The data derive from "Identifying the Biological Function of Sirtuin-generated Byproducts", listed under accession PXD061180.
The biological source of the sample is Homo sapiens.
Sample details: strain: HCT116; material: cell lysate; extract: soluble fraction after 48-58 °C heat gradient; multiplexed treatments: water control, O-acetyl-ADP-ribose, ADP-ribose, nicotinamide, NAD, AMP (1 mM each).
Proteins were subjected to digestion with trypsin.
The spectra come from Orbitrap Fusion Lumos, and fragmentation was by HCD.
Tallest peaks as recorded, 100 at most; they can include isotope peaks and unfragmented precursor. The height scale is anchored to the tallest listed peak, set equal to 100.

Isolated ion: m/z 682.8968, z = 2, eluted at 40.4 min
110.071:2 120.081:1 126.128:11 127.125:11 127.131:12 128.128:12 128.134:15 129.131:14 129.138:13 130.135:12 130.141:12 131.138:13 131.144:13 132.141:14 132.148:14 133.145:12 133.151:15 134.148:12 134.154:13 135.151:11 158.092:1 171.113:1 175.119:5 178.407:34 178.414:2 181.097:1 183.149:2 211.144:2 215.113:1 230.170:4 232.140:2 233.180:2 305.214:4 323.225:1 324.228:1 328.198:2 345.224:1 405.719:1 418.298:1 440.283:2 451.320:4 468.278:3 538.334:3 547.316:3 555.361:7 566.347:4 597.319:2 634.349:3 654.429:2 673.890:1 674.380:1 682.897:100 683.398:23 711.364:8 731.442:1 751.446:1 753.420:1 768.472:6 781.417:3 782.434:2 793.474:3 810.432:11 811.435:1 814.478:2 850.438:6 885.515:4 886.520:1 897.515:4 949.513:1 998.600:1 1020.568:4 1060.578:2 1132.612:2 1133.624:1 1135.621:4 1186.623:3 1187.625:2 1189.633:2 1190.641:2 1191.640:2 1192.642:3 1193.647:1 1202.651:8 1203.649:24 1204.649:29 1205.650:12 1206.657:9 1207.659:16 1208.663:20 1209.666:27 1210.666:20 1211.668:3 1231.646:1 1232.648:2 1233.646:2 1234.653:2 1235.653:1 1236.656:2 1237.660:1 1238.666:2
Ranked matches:
#1 (tmtpro)-YENVPLIGR [almost certain]
Modifications: a TMTpro tag on the N-terminus | Precursor mass error: +0.4 ppm | Share of listed intensity explained: 59% | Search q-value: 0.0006 | From protein: Protein tweety homolog 2 (TTYH2, Q9BSA4) | Residues: 494-502 | Observed mass: 1363.779 Da | Residues the ladder does not order: P5-L6
Explained peaks: 682.897 precursor++, 683.398 precursor++ isotope, 133.151 reporter, 128.134 reporter, 132.141 reporter, 132.148 reporter, 129.131 reporter, 131.144 reporter, 129.138 reporter, 131.138 reporter, 134.154 reporter, 134.148 reporter, 127.131 reporter, 130.135 reporter, 128.128 reporter, 133.145 reporter, 130.141 reporter, 135.151 reporter, 127.125 reporter, 810.432 b4, 126.128 reporter, 711.364 b3, 555.361 y5, 768.472 y7, 175.119 y1, 897.515 y8, 1020.568 b6, 305.214 whole tag, 468.278 b1, 538.334 y5-NH3, 782.434 a4, 654.429 y6, 328.198 y3-NH3, 440.283 a1, 597.319 b2, 232.140 y2, 674.380 precursor-NH3++, 345.224 y3, 673.890 precursor-H2O++, 811.435 b4 isotope, 751.446 y7-NH3, 215.113 y2-NH3, 158.092 y1-NH3